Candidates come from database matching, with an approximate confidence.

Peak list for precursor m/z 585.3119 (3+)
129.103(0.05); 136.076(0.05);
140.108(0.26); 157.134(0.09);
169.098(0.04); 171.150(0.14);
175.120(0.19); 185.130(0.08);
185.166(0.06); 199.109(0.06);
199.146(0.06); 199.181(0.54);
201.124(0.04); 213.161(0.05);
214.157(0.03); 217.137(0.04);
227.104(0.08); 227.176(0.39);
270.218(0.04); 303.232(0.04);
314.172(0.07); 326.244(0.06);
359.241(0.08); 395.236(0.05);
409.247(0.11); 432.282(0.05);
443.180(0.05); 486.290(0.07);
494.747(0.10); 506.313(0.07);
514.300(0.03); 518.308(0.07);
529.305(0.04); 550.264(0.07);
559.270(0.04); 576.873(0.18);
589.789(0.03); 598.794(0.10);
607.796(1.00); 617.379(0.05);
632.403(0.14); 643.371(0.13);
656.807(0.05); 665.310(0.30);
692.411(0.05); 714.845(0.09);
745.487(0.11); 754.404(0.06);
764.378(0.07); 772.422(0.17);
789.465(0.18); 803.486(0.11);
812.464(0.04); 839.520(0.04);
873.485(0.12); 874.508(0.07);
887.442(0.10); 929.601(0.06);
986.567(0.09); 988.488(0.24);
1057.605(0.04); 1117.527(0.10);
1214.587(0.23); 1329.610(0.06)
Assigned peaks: {"y1": 175.120, "y2": 359.241, "y3": 506.313, "y4": 643.371, "y6": 887.442, "y7": 988.488, "y7++": 494.747, "y8": 1117.527, "y8++": 559.270, "y9": 1214.587, "y9++": 607.796, "y10": 1329.610, "y10++": 665.310, "y11++": 714.845, "y12++": 764.378, "b2": 227.176, "b3": 326.244, "y5-H2O": 754.404, "y8-H2O++": 550.264, "y9-H2O++": 598.794, "a2": 199.181, "internal VV-CO": 171.150, "internal LV-CO": 185.166, "internal PE-CO": 199.109, "internal VV": 199.146, "internal LV": 213.161, "internal PE": 227.104, "internal VVD": 314.172, "internal DPET": 443.180}
Match: LLVVDPETDEHFK[+56.0262]R (fairly high)
Modified residues: propionylation on K13; Theoretical neutral mass: 1752.9046 Da; Explained intensity: 63%; Backbone bonds with an ion: 11 of 13; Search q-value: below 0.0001; Protein match: Na(+)/H(+) exchange regulatory cofactor NHE-RF2 (NHERF2, Q15599); Protein positions: 225-238; Organism: Homo sapiens; Stretches of unproven order: D9-E10

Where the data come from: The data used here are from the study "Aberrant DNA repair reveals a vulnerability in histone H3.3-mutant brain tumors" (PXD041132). This sample is of Homo sapiens origin. Sample conditions: strain: U2OS; material: cells (histone gel bands from total extract). The protease here was trypsin. Spectra were acquired by HCD fragmentation; the instrument was Q Exactive HF.